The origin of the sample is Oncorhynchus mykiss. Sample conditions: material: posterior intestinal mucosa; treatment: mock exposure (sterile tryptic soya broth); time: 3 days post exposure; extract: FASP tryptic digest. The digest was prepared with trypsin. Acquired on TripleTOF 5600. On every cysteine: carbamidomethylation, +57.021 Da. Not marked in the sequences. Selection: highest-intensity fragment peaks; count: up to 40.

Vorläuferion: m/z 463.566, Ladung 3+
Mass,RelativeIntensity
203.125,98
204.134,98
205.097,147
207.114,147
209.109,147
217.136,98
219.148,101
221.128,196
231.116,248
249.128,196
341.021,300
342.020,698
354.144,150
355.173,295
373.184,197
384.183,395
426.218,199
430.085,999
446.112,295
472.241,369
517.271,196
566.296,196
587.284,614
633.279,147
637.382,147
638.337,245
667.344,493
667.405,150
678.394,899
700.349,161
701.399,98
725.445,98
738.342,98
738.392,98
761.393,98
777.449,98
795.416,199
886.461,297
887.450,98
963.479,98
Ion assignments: b2 = 205.097; y3 = 355.173; b7-H2O = 633.279; y7 = 667.344; y8 = 738.392; y9 = 795.416; b11 = 963.479
Best candidate: GFGFGQGAGALAHAQ - 0.90
Modified residues: none | Share of listed intensity explained: 15% | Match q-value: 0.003 | Measured neutral mass: 1387.676 Da | Order taken from the database: G1-F2, G3-Q6, G9-L11, H13-Q15